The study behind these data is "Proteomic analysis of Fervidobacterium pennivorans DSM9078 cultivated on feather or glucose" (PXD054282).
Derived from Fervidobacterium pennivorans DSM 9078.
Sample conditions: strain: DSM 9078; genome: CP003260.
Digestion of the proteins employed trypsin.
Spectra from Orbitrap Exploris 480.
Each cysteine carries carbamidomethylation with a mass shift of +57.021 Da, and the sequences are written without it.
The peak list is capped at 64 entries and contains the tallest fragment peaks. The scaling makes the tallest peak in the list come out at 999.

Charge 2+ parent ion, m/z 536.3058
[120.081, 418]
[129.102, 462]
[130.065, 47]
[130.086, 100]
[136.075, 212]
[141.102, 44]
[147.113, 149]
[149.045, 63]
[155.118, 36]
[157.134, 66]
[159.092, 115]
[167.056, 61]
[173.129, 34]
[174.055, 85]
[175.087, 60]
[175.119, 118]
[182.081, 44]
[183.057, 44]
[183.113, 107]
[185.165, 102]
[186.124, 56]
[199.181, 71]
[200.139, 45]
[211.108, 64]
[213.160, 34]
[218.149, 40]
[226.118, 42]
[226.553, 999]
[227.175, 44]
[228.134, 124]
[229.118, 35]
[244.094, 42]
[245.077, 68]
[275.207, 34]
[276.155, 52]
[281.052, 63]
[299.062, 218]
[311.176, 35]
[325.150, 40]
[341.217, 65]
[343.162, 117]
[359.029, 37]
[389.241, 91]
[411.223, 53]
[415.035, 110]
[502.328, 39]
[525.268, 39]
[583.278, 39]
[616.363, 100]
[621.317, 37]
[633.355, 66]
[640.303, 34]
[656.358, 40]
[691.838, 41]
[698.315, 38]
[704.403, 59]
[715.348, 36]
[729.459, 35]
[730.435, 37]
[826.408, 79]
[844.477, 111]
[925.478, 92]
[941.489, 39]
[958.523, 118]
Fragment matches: y1+ at 147.113, y2+ at 276.155, y3+ at 389.241, y4+ at 502.328, y5+ at 616.363, y6+ at 729.459, y7+ at 844.477, y8+ at 958.523, b2+ at 228.134, b3+ at 343.162, y1-H2O+ at 129.102, y1-NH3+ at 130.086, y8-NH3+ at 941.489, b2-NH3+ at 211.108, b3-H2O+ at 325.150, a2+ at 200.139, int(LNL) at 341.217
Peptide call: LNDLNLLEK (very strong)
Modifications: none; Calculated mass: 1070.5972 Da; Share of listed intensity explained: 29%; Bonds covered: 8 of 8; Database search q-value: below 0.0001; Order not shown by the fragments: none